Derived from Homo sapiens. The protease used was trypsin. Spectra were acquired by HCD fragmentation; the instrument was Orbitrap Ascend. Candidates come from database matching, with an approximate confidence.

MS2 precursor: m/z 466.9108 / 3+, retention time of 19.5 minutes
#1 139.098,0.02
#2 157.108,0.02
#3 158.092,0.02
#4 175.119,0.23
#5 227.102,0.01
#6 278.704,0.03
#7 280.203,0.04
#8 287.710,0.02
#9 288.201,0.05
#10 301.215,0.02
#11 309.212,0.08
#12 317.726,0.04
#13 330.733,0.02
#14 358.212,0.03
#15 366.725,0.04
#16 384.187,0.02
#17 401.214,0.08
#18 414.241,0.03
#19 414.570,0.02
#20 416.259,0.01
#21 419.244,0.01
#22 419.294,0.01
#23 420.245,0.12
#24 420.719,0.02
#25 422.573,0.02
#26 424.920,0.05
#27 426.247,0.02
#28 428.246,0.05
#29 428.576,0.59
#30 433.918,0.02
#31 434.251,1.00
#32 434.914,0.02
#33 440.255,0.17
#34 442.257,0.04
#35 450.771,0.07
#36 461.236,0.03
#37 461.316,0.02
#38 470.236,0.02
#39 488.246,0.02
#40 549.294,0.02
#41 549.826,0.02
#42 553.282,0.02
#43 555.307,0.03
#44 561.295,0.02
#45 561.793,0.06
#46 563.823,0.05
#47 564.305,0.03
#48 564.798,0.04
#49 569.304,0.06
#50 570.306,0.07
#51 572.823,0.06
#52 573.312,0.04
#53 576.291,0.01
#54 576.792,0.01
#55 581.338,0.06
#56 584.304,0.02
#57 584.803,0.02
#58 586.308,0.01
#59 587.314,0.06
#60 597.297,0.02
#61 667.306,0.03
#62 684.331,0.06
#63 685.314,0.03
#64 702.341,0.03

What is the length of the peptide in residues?
The peptide is 8 residues long.

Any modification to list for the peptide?
Yes, specifically a TMTpro tag on the N-terminus and phosphorylation on S5.

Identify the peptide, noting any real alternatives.
[TMTpro]-RRDVS[Phospho]PER
ID confidence: 0.98

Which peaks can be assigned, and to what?
157.108 = y1-H2O, 158.092 = y1-NH3, 175.119 = y1, 227.102 = internal PE, 309.212 = b2 2+, 358.212 = b3-NH3 2+, 366.725 = b3 2+, 384.187 = y3-NH3, 401.214 = y3, 416.259 = b4 2+, 420.719 = y7-H3PO4 2+, 434.251 = parent-H3PO4 3+, 450.771 = b5-H3PO4 2+, 461.236 = parent-NH3 3+, 461.316 = b1, 470.236 = y4-H3PO4, 563.823 = b7-H3PO4 2+, 569.304 = y5-H3PO4, 684.331 = y6-H3PO4

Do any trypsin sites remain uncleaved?
The sequence shows 2: after R1 and R2.

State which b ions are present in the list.
b1, b2, b3 and b4.